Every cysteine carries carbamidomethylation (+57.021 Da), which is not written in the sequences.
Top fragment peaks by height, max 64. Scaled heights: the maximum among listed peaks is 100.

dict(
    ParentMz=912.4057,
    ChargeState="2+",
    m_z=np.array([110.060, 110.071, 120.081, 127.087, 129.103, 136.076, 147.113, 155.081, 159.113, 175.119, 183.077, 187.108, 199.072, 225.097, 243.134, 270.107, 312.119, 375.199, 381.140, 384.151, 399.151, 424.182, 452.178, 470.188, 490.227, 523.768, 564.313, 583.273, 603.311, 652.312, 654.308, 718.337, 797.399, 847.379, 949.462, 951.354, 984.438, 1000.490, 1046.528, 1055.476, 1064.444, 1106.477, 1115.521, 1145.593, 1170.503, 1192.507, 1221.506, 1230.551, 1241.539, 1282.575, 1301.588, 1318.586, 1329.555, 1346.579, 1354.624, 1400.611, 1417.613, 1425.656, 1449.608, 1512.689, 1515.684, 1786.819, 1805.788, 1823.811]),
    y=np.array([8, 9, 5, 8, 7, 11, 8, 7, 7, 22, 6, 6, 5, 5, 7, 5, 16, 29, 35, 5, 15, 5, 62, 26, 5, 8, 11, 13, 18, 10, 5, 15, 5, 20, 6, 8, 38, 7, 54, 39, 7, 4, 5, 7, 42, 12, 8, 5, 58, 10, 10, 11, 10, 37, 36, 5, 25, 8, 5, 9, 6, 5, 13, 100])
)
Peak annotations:
y1 +R: 175.119
y3 +AE: 375.199
y4 +D: 490.227
y5 +L: 603.311
y6 +D: 718.337
y7 +E: 847.379
y8 +H: 984.438
y9 +A: 1055.476
y10 +D: 1170.503
y11 +A: 1241.539
y12 +L: 1354.624
y13 +A: 1425.656
y14 +S: 1512.689
b2 +E[Dehydrated]A: 183.077
b3 +E: 312.119
b4 +S: 399.151
b5 +A: 470.188
b6 +L: 583.273
b7 +A: 654.308
b11: 1106.477
b12 +D: 1221.506
b14 +LD: 1449.608
b4-H2O: 381.140
b5-H2O: 452.178
a2: 155.081
parent: 1823.811
immonium H: 110.071
Match: E[Dehydrated]AESALADAHEDLDAER (50%) / EAE[Dehydrated]SALADAHEDLDAER (40%)
Precursor neutral mass: 1822.797 Da

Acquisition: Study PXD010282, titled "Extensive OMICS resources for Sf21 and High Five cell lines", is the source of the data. Organisms in this study: Spodoptera frugiperda and Trichoplusia ni. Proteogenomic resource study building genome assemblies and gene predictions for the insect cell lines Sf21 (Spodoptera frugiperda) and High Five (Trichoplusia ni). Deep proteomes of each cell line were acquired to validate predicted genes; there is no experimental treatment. Sample conditions: strain: Sf21; material: cells; extract: tryptic peptides, high pH reversed-phase prefractionated; method: MaxQuant Andromeda peak list, HCD FTMS. Enzymatic digestion was performed using trypsin. Fragment peaks have been charge-reduced to 1+ wherever their charge could be determined.